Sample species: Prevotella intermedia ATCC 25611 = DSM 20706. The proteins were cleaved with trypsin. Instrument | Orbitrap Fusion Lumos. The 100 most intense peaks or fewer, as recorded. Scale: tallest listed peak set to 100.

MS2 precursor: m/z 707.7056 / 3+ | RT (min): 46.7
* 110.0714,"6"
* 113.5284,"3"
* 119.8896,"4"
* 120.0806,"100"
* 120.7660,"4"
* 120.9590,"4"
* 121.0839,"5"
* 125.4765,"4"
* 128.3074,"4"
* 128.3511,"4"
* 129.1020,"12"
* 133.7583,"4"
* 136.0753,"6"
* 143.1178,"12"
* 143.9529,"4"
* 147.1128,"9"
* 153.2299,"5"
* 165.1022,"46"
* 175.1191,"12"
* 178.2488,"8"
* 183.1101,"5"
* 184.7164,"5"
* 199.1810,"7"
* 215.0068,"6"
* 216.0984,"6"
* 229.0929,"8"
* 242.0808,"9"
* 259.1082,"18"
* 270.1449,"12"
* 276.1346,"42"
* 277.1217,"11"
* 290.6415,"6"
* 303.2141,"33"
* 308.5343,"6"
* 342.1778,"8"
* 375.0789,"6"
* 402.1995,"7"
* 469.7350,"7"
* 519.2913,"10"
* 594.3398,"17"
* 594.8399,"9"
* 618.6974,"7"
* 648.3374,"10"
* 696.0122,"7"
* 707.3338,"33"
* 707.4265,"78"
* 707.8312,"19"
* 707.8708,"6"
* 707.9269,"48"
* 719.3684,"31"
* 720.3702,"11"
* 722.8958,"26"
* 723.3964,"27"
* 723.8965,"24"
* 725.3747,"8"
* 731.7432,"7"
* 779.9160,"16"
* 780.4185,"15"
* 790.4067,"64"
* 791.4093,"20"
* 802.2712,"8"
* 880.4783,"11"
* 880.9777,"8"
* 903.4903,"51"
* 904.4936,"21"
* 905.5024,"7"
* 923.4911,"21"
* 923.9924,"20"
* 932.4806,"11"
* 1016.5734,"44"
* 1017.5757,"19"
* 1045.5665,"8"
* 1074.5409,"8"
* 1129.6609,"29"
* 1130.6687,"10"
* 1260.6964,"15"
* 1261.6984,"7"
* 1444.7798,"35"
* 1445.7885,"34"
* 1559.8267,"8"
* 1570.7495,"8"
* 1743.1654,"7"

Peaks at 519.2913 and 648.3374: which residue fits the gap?
Taking the difference yields 129.0461, in agreement with glutamate (E), residue mass 129.0426.

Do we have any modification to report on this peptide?
No reportable modification.

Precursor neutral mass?
Neutral mass: 2120.095 Da; formula: (m/z − 1.00728) × 3.

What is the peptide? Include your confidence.
FQSSLNPSMLLLAAETDKR
Assignment confidence: 99%
Other candidates: none found

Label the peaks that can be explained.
[(120.0806, "immonium F"), (790.4067, "y7"), (903.4903, "y8"), (1016.5734, "y9"), (276.1346, "b2"), (1444.7798, "y13"), (1445.7885, "y13 isotope"), (303.2141, "y2"), (719.3684, "y6"), (1129.6609, "y10"), (723.3964, "y13^2+ isotope"), (722.8958, "y13^2+"), (723.8965, "y13^2+ 2nd isotope"), (923.4911, "y17^2+"), (904.4936, "y8 isotope"), (923.9924, "y17^2+ isotope"), (791.4093, "y7 isotope"), (1017.5757, "y9 isotope"), (259.1082, "b2-NH3"), (779.9160, "y14^2+"), (1260.6964, "y11"), (780.4185, "y14^2+ isotope"), (175.1191, "y1"), (720.3702, "y6 isotope"), (648.3374, "y5"), (1130.6687, "y10 isotope"), (519.2913, "y4"), (1261.6984, "y11 isotope"), (402.1995, "internal SSLN"), (905.5024, "y8 2nd isotope"), (216.0984, "internal QS"), (121.0839, "immonium F isotope")]

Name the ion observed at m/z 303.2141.
m/z 303.2141 is identified as y2, representing the last 2 residues (KR), charge 1+.

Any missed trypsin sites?
Missed cleavage count: 1; located after K18.

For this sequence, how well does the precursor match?
m/z calculated: 707.7051. Resulting error: +0.7 ppm.